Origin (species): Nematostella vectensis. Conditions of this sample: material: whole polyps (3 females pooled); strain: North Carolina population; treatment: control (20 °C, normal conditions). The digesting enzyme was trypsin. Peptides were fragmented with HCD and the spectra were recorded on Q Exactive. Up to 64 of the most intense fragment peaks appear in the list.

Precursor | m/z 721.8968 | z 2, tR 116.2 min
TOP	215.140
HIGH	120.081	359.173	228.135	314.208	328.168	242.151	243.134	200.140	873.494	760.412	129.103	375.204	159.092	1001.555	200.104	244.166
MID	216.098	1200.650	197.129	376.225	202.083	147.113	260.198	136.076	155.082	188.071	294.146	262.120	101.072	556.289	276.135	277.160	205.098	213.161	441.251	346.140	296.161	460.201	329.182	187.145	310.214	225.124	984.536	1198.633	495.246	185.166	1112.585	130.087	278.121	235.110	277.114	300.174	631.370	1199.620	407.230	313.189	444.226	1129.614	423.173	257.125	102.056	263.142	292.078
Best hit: ELAQQIEEEILK
How sure: near certain, 99%
Error: +8.7 ppm; Share of listed intensity explained: 32%; Cleavages seen: 8 of 11; Protein's organism: Nematostella vectensis; Observed mass: 1441.779 Da; Residues whose order the peaks leave open: E1-L2, E8-I10
Peak identities:
- immonium Q, 101.072
- a1, 102.056
- y1-H2O, 129.103
- y1-NH3, 130.087
- y1, 147.113
- a2, 215.140
- b2-H2O, 225.124
- b2, 243.134
- y2, 260.198
- b3-H2O, 296.161
- internal LAQ, 313.189
- y5, 631.370
- y6, 760.412
- y7, 873.494
- y8-NH3, 984.536
- y8, 1001.555
- y9-NH3, 1112.585
- y9, 1129.614
- y10, 1200.650